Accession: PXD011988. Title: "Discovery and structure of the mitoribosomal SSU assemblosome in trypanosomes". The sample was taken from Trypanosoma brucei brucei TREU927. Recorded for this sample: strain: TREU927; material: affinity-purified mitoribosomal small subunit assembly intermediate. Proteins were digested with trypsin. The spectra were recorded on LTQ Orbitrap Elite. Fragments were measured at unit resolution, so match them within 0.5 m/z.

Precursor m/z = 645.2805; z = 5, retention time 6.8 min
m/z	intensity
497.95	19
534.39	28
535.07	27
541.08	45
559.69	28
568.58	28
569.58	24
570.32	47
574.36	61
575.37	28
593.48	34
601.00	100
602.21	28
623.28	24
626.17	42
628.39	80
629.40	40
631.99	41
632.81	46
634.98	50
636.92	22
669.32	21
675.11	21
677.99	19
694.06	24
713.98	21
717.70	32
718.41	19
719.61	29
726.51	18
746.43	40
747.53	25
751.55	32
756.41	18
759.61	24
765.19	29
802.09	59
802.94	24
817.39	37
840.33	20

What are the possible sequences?
RC(cam)NQEEIHSAEHETGDEGATSQSVHEER
Reliability: 0.99

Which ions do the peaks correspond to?
y15++ at 802.09, y4 at 570.32, b12++ at 746.43, b6 at 817.39, y14++ at 751.55, b8++ at 534.39, y5 at 669.32, b11++ at 677.99, y6 at 756.41

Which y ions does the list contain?
y4, y5, y6, y14 and y15.

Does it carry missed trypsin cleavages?
Total missed: 1 (after R1).